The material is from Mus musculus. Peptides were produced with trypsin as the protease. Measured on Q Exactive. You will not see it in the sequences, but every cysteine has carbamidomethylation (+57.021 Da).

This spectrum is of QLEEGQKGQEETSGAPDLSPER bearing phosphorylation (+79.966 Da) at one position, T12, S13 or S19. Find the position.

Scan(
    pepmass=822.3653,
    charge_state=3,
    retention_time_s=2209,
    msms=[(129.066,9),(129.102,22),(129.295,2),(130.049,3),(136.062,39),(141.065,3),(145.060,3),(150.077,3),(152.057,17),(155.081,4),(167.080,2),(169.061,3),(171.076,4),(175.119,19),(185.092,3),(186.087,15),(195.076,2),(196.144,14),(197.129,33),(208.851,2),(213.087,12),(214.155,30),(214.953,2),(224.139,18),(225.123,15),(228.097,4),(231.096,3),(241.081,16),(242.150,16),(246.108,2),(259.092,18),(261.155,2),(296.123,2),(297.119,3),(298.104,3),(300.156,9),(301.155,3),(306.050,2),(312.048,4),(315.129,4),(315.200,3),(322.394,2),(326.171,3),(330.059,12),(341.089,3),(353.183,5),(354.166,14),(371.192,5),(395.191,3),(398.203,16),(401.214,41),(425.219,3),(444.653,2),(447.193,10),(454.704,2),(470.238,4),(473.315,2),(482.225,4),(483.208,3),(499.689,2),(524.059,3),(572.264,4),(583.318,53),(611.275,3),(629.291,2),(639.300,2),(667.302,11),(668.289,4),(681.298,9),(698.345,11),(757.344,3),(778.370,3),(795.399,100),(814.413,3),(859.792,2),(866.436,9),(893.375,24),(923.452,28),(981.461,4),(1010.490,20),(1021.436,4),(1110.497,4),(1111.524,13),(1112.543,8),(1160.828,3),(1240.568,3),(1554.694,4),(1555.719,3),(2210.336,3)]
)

Evidence: y7++ at 447.193, y5 at 681.298 and y7 at 893.375. Fits S19. Does not fit S13. A modification at S19 accounts for y7++ at 447.193, y5 at 681.298 and y7 at 893.375, whereas one at T12 does not. The peptide is QLEEGQKGQEETSGAPDLS[+79.9663]PER, with the modification on S19.

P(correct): 0.99
Assignments:
  129.07 int(GA)
  145.06 int(SG)
  175.12 y1
  185.09 int(PD-CO)
  186.09 int(GQ)
  213.09 int(PD)
  214.16 a2
  224.14 b2-H2O
  225.12 b2-NH3
  228.10 int(TSG-H2O)
  231.10 int(ET)
  241.08 int(EE-H2O)
  242.15 b2
  246.11 int(TSG)
  259.09 int(EE)
  297.12 int(EGQ-H2O)
  315.13 int(EGQ)
  326.17 int(PDL)
  353.18 b3-H2O
  354.17 b3-NH3
  371.19 b3
  398.20 b7-H2O++
  401.21 y3
  447.19 y7++
  470.24 y4-H3PO4
  482.23 b4-H2O
  483.21 b4-NH3
  583.32 y5-H3PO4
  667.30 b6-H2O
  668.29 b6-NH3
  681.30 y5
  698.35 y6-H3PO4
  795.40 b7-H2O
  866.44 y8-H3PO4
  893.38 y7
  923.45 y9-H3PO4
  981.46 b9-NH3
  1010.49 y10-H3PO4
  1021.44 y9
  1110.50 b10-NH3
  1554.69 b15-H2O